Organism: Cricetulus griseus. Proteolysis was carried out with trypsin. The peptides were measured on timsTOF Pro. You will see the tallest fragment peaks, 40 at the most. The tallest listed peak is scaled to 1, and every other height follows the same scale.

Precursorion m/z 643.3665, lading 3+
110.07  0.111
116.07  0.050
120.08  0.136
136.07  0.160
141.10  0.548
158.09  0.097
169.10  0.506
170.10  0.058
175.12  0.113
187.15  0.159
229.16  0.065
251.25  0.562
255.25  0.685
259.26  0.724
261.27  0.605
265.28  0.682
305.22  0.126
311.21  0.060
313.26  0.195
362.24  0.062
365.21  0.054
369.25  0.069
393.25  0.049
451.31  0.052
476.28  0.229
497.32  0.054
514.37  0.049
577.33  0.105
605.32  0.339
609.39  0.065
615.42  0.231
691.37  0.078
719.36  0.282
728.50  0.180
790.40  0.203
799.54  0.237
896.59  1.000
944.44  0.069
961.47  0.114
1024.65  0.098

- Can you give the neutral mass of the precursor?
  Neutral mass: 1927.078 Da; formula: (m/z − 1.00728) × 3.

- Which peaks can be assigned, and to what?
  y1 (175.12), y4 (514.37), y5 (615.42), y6 (728.50), y7 (799.54), y8 (896.59), y10 (1024.65), b1 (362.24), b2 (476.28), b3 (605.32), b4 (719.36), b5 (790.40), b7 (961.47), y1-NH3 (158.09), b7-NH3 (944.44), a3 (577.33), a4 (691.37), internal PAITLL (609.39)

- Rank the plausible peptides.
  (tmtpro)-GNENANGAPAITLLIR
Confidence: high

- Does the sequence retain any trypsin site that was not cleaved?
  None.

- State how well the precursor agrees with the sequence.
  Since the calculated m/z is 643.3677, the error works out to -1.8 ppm.